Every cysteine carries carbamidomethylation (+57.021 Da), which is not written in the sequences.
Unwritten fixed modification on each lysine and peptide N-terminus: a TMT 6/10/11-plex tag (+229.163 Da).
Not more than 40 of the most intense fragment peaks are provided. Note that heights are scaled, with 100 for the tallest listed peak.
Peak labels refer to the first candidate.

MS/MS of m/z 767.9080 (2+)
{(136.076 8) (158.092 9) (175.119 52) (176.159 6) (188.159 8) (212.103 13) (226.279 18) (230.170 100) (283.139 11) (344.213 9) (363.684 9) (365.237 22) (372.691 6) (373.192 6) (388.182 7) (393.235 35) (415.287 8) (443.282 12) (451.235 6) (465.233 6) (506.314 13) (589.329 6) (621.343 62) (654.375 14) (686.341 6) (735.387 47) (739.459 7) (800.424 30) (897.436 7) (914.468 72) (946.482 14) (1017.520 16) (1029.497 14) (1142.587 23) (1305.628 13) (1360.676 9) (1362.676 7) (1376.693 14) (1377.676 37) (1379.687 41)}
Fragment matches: 136.076 = imm. Y, 158.092 = y1-NH3, 175.119 = y1, 212.103 = int. NP, 230.170 = whole tag, 283.139 = int. PNA, 365.237 = a1, 388.182 = y3-NH3, 393.235 = b1, 506.314 = b2, 589.329 = y5, 621.343 = b3, 686.341 = y6-NH3, 735.387 = b4, 800.424 = y7, 897.436 = y8-NH3, 914.468 = y8, 946.482 = b6, 1017.520 = b7, 1029.497 = y9, 1142.587 = y10
Best hit: YLDNPNALTER
Match probability: 99%
Formula: C64[13C]4H108N17[15N]O22 | Precursor mass error: +1.6 ppm | Matched intensity: 71% | Backbone bonds with an ion: 7 of 10 | Species: Homo sapiens

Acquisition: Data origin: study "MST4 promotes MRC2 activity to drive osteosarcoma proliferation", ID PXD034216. Organism: Homo sapiens. The digest was prepared with trypsin. Instrument: Orbitrap Fusion; fragmentation: HCD.